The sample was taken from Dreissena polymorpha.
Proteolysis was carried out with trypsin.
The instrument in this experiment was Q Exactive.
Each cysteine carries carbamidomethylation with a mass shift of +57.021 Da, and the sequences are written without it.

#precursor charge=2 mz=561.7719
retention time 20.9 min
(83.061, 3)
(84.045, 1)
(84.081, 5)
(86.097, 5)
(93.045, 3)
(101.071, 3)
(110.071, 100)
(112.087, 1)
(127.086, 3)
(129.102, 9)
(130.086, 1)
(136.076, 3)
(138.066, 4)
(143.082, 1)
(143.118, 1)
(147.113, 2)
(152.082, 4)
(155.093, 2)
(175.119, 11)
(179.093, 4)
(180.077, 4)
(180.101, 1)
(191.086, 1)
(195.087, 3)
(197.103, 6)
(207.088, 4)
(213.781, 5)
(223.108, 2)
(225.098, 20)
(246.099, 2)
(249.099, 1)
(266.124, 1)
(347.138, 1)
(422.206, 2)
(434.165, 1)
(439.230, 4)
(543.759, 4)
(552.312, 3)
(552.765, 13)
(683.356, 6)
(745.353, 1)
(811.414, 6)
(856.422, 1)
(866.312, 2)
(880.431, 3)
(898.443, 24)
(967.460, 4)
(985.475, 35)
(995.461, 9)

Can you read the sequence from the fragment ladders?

The precursor's neutral mass is 1121.529 Da, given m/z 561.7719 and charge 2+.

The y ladder begins at 19.018 (water plus a proton) and is read from the C-terminus:
y1 175.119: +156.101 = R
y3 439.230: +264.111 = possibly T + Y (order not shown)
y4 552.312: +113.082 = L/I
y5 683.356: +131.044 = M
y6 811.414: +128.058 = Q
y7 898.443: +87.029 = S
y8 985.475: +87.032 = S
From the last y ion to the intact peptide (MH+): 137.06 = H

Sequence with mass gaps: HSSQML<gap 264.111>R. Leu and Ile weigh the same, so both are written L.

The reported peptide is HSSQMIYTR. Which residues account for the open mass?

YT weighs 264.111, for the gap of 264.111.
Calculated mass 1121.529 Da; observed 1121.529 Da.

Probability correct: 0.99
Annotation: 84.045 imm Q-17, 86.097 imm L/I, 101.071 imm Q, 110.071 imm H, 112.087 imm R-17, 136.076 imm Y, 175.119 y1, 197.103 a2, 207.088 b2-18, 225.098 b2, 347.138 int SQM, 422.206 y3-17, 439.230 y3, 552.312 y4, 552.765 prec-18^2, 683.356 y5, 811.414 y6, 880.431 y7-18, 898.443 y7, 967.460 y8-18, 985.475 y8